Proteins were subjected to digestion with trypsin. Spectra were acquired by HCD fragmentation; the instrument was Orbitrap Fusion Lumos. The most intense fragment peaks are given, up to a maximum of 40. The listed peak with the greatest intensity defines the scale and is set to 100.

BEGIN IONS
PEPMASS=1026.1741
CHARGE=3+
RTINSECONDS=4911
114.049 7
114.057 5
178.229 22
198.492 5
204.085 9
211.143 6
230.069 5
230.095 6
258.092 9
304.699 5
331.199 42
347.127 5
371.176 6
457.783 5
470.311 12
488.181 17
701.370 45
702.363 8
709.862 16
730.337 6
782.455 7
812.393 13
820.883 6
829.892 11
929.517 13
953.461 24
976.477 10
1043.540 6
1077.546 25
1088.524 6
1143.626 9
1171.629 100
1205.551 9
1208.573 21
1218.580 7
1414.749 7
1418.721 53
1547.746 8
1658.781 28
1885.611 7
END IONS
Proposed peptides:
1. SILRPSQFGGQPC[+57.0215]TEPLMTFQPC[+57.0215]IPSK: very likely
Modifications: carbamidomethylation on C13 and carbamidomethylation on C23; Elemental formula: C135H214N36O40S3; Calculated mass: 3075.4980 Da; Backbone bonds with an ion: 11 of 26; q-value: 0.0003; Residues whose order the peaks leave open: S1-R4, P5-Q7, G9-Q11, P12-T14, P16-L17, F20-Q21, P22-I24, P25-K27
Fragment assignments: 331.199 -> y(3) | 701.370 -> y(6) | 976.477 -> y(8) | 1077.546 -> y(9) | 1208.573 -> y(10) | 1418.721 -> y(12) | 709.862 -> y(12)++ | 1547.746 -> y(13) | 953.461 -> y(16)++ | 470.311 -> b(4) | 782.455 -> b(7) | 929.517 -> b(8) | 1171.629 -> b(11) | 1658.781 -> b(15) | 829.892 -> b(15)++ | 812.393 -> y(7)-NH3 | 820.883 -> b(15)-H2O++ | 1143.626 -> a(11) | 211.143 -> int PL | 230.095 -> int PC[+57.0215]-CO | 258.092 -> int PC[+57.0215] | 371.176 -> int PC[+57.0215]I | 488.181 -> int PC[+57.0215]TE